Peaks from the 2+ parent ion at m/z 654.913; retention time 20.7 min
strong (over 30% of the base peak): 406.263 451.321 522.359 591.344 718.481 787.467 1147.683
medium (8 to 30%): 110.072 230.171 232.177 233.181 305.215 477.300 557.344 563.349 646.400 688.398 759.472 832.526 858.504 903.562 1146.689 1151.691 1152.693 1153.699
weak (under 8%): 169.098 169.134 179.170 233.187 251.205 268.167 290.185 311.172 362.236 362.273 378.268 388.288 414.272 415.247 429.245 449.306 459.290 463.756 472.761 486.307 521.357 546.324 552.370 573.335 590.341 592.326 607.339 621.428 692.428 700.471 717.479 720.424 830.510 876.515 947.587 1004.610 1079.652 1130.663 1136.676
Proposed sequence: [TMTpro]-TANPVAK[TMTpro]
Estimated confidence: firm, 99%
Modifications: a TMTpro tag on the N-terminus and a TMTpro tag on K7
Formula: C46[13C]14H103N11[15N]4O16
Calculated mass: 1307.8058 Da
Explained intensity: 68%
From protein: Talin-2 (Tln2, Q71LX4)
Position in protein: 1519-1525
Species: Mus musculus
Measured neutral mass: 1307.811 Da
Peaks accounted for:
m/z 451.321: y1
m/z 522.359: y2
m/z 621.428: y3
m/z 718.481: y4
m/z 832.526: y5
m/z 903.562: y6
m/z 406.263: b1
m/z 477.300: b2
m/z 591.344: b3
m/z 688.398: b4
m/z 787.467: b5
m/z 858.504: b6
m/z 700.471: y4-H2O
m/z 459.290: b2-H2O
m/z 573.335: b3-H2O
m/z 378.268: a1
m/z 449.306: a2
m/z 563.349: a3
m/z 759.472: a5
m/z 830.510: a6
m/z 646.400: precursor-NH3(2+)
m/z 268.167: int(PVA)
m/z 311.172: int(NPV)
m/z 305.215: tag ion

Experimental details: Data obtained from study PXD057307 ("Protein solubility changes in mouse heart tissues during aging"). Source species: Mus musculus. Experimental condition: material: heart tissue; fraction: 40. The proteins underwent trypsin digestion. Spectra were acquired by HCD fragmentation; the instrument was Q Exactive HF.